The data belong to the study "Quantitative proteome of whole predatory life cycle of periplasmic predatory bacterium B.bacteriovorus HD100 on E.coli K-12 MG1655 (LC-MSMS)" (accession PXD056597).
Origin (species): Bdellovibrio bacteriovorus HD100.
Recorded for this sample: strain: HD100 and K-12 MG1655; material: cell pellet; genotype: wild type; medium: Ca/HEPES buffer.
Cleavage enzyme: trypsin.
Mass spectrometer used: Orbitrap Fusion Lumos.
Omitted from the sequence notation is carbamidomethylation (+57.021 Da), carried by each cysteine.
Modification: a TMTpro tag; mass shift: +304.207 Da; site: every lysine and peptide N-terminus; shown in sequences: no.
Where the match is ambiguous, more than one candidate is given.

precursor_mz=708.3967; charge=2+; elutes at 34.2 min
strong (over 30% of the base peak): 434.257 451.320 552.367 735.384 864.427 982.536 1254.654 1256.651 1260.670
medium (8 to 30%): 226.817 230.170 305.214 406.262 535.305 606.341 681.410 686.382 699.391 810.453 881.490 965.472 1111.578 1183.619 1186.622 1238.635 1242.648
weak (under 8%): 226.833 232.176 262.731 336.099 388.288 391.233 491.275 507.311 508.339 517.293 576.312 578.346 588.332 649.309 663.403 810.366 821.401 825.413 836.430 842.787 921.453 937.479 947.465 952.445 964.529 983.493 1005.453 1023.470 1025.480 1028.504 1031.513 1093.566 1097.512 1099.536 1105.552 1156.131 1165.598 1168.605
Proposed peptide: ETAEETK
Match confidence: very high, 99%
Elemental formula: C48[13C]14H104N10[15N]4O22
Theoretical neutral mass: 1414.7801 Da
Intensity explained: 49%
Protein: Adventurous gliding motility protein T (aglT, Q6MPL6)
Measured neutral mass: 1414.779 Da
Residues whose order the peaks leave open: none
Interpreted peaks: 305.214: whole tag, 406.262: a1, 434.257: b1, 451.320: y1, 507.311: a2, 517.293: b2-H2O, 535.305: b2, 552.367: y2, 578.346: a3, 588.332: b3-H2O, 606.341: b3, 663.403: y3-H2O, 681.410: y3, 699.391: p-H2O++, 735.384: b4, 810.453: y4, 836.430: a5, 864.427: b5, 881.490: y5, 937.479: a6, 947.465: b6-H2O, 964.529: y6-H2O, 965.472: b6, 982.536: y6